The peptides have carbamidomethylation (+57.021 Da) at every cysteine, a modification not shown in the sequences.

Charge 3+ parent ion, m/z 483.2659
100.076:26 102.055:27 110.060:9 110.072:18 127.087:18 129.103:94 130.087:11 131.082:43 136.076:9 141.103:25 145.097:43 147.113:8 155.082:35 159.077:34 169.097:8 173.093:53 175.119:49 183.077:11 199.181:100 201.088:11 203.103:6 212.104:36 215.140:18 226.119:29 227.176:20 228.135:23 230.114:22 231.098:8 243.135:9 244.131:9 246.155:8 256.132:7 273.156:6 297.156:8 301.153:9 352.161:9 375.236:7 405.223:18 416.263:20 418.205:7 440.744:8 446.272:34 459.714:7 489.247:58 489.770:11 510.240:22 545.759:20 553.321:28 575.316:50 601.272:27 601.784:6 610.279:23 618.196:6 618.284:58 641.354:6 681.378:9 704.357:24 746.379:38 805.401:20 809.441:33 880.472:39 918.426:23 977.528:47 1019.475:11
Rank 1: ATGAVAPAGAQHGIAR
Assignment confidence: very high
Explained intensity: 36%
Bond coverage: 11 of 15
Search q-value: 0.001
From protein: NADH-ubiquinone oxidoreductase 19.3 kDa subunit, mitochondrial (G17A4.170, O47950)
Protein positions: 40-55
Neutral mass: 1446.776 Da
Peptide ends: one end was not made by the enzyme
Annotation: 110.072 immonium H; 145.097 a2; 155.082 b2-H2O; 173.093 b2; 175.119 y1; 212.104 b3-H2O; 226.119 int(PAG); 228.135 int(GAV); 230.114 b3; 246.155 y2; 273.156 a4; 297.156 int(APAG); 301.153 b4; 405.223 y8^2; 416.263 y4; 440.744 y9^2; 553.321 y5; 681.378 y6; 809.441 y8; 880.472 y9; 977.528 y10

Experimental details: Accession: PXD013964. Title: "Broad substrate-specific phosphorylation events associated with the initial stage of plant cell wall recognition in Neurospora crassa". Sample: Neurospora crassa. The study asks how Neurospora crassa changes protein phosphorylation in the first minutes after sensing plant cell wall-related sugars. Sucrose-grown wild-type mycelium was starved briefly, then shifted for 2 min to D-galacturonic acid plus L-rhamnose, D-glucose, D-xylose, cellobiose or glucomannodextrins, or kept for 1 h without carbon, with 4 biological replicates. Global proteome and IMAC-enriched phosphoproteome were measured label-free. The sample: strain: FGSC 2489; genotype: wild type; medium: Vogel's salts, pre-grown on 2% sucrose; treatment: cellobiose; dose: 0.5%; time: 2 minute. Proteins were cut into peptides with trypsin. Instrument used: Q Exactive.